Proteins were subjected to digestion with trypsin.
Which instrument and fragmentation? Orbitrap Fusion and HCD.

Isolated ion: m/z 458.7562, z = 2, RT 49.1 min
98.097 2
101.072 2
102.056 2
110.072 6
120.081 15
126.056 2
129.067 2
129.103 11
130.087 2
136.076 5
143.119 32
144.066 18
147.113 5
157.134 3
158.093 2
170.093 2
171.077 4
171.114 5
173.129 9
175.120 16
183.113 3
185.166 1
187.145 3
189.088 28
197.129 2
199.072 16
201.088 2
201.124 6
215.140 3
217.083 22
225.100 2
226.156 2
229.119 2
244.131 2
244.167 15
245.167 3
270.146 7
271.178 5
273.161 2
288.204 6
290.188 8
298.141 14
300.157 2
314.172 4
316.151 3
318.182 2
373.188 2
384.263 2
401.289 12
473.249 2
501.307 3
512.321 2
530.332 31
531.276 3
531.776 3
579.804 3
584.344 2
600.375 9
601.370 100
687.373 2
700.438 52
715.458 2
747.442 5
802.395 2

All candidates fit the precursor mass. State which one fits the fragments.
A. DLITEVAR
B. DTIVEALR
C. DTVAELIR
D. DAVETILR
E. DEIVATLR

Answer: C (DTVAELIR).

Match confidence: very high
Peak assignments: {"immonium E": 102.056, "int VA-CO": 143.119, "y1-NH3": 158.093, "int VA": 171.114, "int TV-CO": 173.129, "y1": 175.120, "int TV-H2O": 183.113, "a2": 189.088, "b2-H2O": 199.072, "int AE": 201.088, "int TV": 201.124, "b2": 217.083, "y2-NH3": 271.178, "y2": 288.204, "b3-H2O": 298.141, "int VAE": 300.157, "int AEL": 314.172, "b3": 316.151, "y3-NH3": 384.263, "y3": 401.289, "y4-H2O": 512.321, "y4": 530.332, "y5-NH3": 584.344, "y5": 601.370, "y6": 700.438}